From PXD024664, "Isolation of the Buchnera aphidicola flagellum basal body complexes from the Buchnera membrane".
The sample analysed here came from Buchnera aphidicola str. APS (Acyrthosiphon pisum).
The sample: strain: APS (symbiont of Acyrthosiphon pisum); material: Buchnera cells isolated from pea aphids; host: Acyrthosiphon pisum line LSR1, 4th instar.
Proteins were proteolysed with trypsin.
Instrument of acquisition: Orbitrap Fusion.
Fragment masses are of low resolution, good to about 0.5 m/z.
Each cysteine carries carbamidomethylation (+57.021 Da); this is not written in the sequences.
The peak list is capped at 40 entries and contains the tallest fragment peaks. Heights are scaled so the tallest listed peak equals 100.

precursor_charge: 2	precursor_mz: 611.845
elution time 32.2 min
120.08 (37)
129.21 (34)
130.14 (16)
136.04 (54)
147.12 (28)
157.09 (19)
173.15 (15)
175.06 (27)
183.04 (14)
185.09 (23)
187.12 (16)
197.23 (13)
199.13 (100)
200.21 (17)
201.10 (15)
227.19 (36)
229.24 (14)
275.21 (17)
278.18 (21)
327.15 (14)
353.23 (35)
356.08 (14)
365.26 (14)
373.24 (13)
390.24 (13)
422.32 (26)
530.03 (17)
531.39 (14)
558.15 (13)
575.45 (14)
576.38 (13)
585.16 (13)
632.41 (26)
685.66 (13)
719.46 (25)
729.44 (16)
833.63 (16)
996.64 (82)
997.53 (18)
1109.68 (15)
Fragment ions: 199.13 a(2); 996.64 y(8); 136.04 Imm-Y; 120.08 Imm-F; 227.19 b(2); 129.21 y(1)-H2O; 147.12 y(1); 422.32 y(3); 632.41 y(5); 719.46 y(6); 997.53 y(8)+i; 275.21 y(2); 833.63 y(7); 1109.68 y(9); 390.24 b(3); 373.24 b(3)-NH3
Interpretation: IIYNSPIFQK 0.99
Mods: none
Elemental formula: C59H91N13O15
Matched intensity: 58%
Bonds covered: 8 of 9
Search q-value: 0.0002
Source protein: Periplasmic chaperone PpiD (ppiD, P57550)
Residues whose order the peaks leave open: P6-I7